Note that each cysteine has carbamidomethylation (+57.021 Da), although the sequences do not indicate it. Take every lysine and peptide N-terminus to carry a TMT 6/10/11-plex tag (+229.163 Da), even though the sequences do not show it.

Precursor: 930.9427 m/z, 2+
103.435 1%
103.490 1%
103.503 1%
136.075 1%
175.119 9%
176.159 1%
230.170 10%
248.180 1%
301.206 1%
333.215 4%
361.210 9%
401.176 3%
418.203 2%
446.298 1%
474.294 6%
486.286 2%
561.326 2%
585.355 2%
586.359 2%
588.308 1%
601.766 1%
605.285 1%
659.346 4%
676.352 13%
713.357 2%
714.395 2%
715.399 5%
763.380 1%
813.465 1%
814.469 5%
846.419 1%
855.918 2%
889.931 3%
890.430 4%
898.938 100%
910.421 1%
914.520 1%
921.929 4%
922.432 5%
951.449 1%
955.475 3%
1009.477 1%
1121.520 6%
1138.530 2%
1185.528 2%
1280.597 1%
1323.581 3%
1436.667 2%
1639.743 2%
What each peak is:
m/z 175.119: y1+
m/z 418.203: y3+
m/z 588.308: y5+
m/z 659.346: y6+
m/z 951.449: y8+
m/z 1185.528: y10+
m/z 361.210: b1+
m/z 474.294: b2+
m/z 561.326: b3+
m/z 676.352: b4+
m/z 763.380: b5+
m/z 910.421: b6+
m/z 401.176: y3-NH3+
m/z 1121.520: y10-CH4SO+
m/z 1323.581: y12-CH4SO+
m/z 1436.667: y13-CH4SO+
m/z 846.419: b6-CH4SO+
m/z 1138.530: b8-CH4SO+
m/z 1280.597: b10-CH4SO+
m/z 333.215: a1+
m/z 446.298: a2+
m/z 898.938: prec-CH4SO++
m/z 921.929: prec-H2O++
m/z 136.075: Y immonium
m/z 230.170: whole tag
m/z 922.432: prec-H2O++ M+1
Top candidate: MLSDSM[Oxidation]YEAAVNER (0.99)
Mods: oxidation on M6
Monoisotopic mass: 1859.8596 Da
Mass error: +6.0 ppm
Order not fixed by the main ion series: Y7-E8, A10-V11, N12-E13

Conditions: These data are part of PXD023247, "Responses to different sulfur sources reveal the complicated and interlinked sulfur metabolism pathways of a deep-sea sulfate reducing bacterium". The sample derives from Oceanidesulfovibrio marinus. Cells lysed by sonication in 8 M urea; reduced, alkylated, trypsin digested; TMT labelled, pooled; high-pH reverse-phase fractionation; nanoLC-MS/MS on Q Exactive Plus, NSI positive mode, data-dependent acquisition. Sample details: run type: fraction series; strain: CS1; material: cells. Proteins were cut into peptides with trypsin. Mass spectrometer Q Exactive Plus, fragmentation HCD.